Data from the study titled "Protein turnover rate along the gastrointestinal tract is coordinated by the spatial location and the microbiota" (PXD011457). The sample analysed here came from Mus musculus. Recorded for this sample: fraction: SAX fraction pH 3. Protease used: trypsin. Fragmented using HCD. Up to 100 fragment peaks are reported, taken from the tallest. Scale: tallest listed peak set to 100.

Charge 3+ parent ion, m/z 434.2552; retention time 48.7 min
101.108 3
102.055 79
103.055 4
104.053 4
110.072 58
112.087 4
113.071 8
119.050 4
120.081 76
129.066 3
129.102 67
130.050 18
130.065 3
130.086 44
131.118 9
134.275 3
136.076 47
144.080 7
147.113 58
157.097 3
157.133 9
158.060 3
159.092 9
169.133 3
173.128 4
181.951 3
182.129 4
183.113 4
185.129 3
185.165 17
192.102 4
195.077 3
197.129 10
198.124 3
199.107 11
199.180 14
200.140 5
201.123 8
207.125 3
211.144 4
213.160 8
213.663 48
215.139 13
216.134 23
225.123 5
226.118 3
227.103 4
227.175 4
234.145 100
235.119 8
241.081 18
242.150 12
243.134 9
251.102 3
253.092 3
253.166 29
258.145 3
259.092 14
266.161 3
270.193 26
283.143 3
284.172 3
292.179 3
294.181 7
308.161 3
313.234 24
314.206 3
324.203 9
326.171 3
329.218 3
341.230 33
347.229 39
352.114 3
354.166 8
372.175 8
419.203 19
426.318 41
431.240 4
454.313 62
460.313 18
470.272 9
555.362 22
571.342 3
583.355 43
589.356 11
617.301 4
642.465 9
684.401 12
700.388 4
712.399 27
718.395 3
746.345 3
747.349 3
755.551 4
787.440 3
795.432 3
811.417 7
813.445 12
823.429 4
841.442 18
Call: LRALEEELLSK, probability 0.99
Theoretical neutral mass: 1299.7398 Da | Explained intensity: 58% | Backbone bonds with an ion: 9 of 10 | Taxon: Mus musculus | Measured neutral mass: 1299.744 Da | Order taken from the database: L1-R2
Assignments: 101.11 is imm(K), 102.06 is imm(E), 112.09 is imm(R-NH3), 129.10 is y1-H2O, 130.09 is y1-NH3, 147.11 is y1, 216.13 is y2-H2O, 234.15 is y2, 253.17 is b2-NH3, 270.19 is b2, 292.18 is b5²⁺, 313.23 is a3, 314.21 is internal LLS, 324.20 is b3-NH3, 329.22 is y3-H2O, 341.23 is b3, 347.23 is y3, 354.17 is internal LEE-H2O, 372.18 is internal LEE, 426.32 is a4, 454.31 is b4, 460.31 is y4, 470.27 is internal RALE, 555.36 is a5, 571.34 is y5-H2O, 583.36 is b5, 589.36 is y5, 684.40 is a6, 700.39 is y6-H2O, 712.40 is b6, 718.40 is y6, 813.45 is a7, 823.43 is b7-H2O, 841.44 is b7